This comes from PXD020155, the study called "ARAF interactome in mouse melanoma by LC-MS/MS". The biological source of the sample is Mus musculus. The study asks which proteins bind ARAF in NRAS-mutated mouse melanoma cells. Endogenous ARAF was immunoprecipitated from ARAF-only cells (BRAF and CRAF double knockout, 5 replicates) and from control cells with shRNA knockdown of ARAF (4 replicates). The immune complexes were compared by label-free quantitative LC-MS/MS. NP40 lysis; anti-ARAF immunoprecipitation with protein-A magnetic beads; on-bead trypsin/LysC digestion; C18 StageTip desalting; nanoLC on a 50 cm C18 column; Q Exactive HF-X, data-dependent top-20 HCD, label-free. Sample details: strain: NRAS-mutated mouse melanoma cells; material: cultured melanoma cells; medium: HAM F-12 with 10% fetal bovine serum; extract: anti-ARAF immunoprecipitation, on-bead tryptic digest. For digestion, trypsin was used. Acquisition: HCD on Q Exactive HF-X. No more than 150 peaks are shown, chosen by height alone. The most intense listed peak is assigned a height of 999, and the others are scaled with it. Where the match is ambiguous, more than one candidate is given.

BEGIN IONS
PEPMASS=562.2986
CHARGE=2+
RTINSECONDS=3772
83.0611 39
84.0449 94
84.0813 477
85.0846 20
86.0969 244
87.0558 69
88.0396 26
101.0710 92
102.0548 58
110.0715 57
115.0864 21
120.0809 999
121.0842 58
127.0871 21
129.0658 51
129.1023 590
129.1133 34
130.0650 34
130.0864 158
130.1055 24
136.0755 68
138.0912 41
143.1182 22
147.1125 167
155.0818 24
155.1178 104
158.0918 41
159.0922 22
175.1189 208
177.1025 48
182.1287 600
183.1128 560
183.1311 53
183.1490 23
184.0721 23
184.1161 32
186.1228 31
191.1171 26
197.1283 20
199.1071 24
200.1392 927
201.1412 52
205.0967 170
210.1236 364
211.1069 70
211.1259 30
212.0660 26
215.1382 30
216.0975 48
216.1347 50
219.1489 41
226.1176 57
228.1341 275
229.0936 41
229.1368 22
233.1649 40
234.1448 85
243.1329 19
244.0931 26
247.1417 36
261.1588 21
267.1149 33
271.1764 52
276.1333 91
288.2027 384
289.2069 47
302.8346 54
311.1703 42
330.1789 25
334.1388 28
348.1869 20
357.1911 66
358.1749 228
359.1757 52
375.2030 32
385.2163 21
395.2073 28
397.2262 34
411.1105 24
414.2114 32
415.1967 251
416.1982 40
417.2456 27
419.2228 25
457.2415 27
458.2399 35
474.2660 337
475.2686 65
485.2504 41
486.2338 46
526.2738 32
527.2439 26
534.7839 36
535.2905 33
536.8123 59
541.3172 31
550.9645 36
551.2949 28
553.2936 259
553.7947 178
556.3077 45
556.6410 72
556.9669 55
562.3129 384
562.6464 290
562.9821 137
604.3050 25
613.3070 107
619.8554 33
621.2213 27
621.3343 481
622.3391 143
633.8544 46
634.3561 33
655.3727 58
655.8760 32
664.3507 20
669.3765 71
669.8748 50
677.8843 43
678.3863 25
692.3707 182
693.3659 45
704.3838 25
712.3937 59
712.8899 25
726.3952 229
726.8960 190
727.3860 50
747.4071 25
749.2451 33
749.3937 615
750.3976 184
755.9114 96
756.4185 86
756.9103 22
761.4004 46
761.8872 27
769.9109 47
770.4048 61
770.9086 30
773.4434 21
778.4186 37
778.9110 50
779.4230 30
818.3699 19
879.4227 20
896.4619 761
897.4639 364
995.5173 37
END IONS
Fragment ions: 175.12 y1 | 288.20 y2 | 417.25 y3 | 474.27 y4 | 621.33 y5 | 311.17 y5 2+ | 692.37 y6 | 749.39 y7 | 896.46 y8 | 228.13 b2 | 375.20 b3 | 158.09 y1-NH3 | 271.18 y2-NH3 | 457.24 y4-NH3 | 604.31 y5-NH3 | 210.12 b2-H2O | 211.11 b2-NH3 | 357.19 b3-H2O | 358.17 b3-NH3 | 414.21 b4-H2O | 415.20 b4-NH3 | 485.25 b5-H2O | 486.23 b5-NH3 | 101.07 a1 | 200.14 a2 | 553.29 precursor-H2O 2+ | 129.07 int. GA | 177.10 int. FG-CO | 205.10 int. FG | 215.14 int. EI-CO | 219.15 int. VF-CO | 243.13 int. EI | 247.14 int. VF | 276.13 int. FGA | 334.14 int. FGE | 84.04 imm E-H2O | 86.10 imm L/I | 102.05 imm E | 120.08 imm F | 129.11 imm R | 121.08 imm F isotope | 201.14 a2 isotope | 211.13 b2-H2O isotope | 229.14 b2 isotope | 289.21 y2 isotope | 359.18 b3-NH3 isotope | 416.20 b4-NH3 isotope | 475.27 y4 isotope | 553.79 precursor-H2O 2+ isotope | 622.34 y5 isotope | 750.40 y7 isotope | 897.46 y8 isotope
Peptide matches: {"QVFGAFGEIR": "almost certain, 99%"}
Mods: none; Chemical formula: C52H78N14O14; Share of listed intensity explained: 56%; Backbone bonds with an ion: 8 of 9; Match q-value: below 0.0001; Protein's organism: Mus musculus; Observed mass: 1122.583 Da